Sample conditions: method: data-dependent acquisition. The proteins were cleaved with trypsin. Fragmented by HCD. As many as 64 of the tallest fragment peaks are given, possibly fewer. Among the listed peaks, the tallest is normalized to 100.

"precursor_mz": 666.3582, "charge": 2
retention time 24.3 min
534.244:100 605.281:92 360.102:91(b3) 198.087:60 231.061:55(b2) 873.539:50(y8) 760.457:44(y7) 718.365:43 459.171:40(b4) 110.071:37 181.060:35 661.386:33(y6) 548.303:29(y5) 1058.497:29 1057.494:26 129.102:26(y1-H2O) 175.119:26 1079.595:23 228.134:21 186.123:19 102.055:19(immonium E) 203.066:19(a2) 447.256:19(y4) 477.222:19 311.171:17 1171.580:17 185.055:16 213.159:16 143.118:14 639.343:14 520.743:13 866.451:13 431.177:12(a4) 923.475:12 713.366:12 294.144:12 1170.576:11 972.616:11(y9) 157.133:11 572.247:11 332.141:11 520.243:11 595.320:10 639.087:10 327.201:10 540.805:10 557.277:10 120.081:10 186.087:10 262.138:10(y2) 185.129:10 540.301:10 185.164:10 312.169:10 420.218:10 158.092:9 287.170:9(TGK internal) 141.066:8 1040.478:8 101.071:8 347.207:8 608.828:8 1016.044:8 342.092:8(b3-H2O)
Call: DDEVIVLTGKDK, 0.99
Explained intensity: 34% | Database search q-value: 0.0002 | Precursor neutral mass: 1330.702 Da | Residues whose order the peaks leave open: G9-K10, D11-K12